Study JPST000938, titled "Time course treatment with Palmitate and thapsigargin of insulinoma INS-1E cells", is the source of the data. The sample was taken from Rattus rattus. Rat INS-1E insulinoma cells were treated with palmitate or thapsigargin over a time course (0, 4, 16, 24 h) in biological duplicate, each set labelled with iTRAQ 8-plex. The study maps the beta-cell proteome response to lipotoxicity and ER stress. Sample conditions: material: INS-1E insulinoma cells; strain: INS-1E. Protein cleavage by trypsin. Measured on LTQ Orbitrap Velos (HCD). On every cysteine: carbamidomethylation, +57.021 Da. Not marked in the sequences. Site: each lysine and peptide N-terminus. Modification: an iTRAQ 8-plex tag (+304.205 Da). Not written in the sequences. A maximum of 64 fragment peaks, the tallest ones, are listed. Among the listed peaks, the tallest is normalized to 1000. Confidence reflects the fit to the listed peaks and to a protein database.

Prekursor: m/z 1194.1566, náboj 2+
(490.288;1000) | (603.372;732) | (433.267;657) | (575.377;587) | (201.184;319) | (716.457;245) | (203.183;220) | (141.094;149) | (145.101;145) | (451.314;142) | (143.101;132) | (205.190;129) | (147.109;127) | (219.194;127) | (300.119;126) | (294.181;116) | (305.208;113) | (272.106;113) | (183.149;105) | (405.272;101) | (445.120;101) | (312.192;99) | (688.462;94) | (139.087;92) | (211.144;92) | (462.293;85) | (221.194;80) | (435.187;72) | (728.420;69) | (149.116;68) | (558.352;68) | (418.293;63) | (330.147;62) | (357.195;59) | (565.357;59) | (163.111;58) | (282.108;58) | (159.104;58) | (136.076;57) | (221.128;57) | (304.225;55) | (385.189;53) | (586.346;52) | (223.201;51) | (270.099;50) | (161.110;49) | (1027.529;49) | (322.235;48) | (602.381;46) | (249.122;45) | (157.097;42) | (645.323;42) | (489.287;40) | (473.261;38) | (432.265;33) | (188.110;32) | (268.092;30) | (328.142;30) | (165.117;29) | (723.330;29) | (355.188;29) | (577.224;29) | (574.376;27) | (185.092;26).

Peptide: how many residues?
Length: 16 residues.

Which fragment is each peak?
451.314 y1 +K
565.357 y2 +N
728.420 y3 +Y
1027.529 y6 +PSD
433.267 b1 +Q
490.288 b2 +G
603.372 b3 +L
716.457 b4 +L
473.261 b2-NH3
586.346 b3-NH3
405.272 a1
462.293 a2
575.377 a3
688.462 a4
157.097 internal PS-CO
183.149 internal LP-CO
185.092 internal PS
211.144 internal LP
221.128 internal TF-CO
249.122 internal TF
282.108 internal DPS-H2O
294.181 internal PLT-H2O
300.119 internal DPS
312.192 internal PLT
435.187 internal TFAD
577.224 internal PSDYN
645.323 internal PLTFAD
136.076 immonium Y
305.208 tag ion

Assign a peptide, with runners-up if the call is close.
QGLLPLTFADPSDYNK (very high)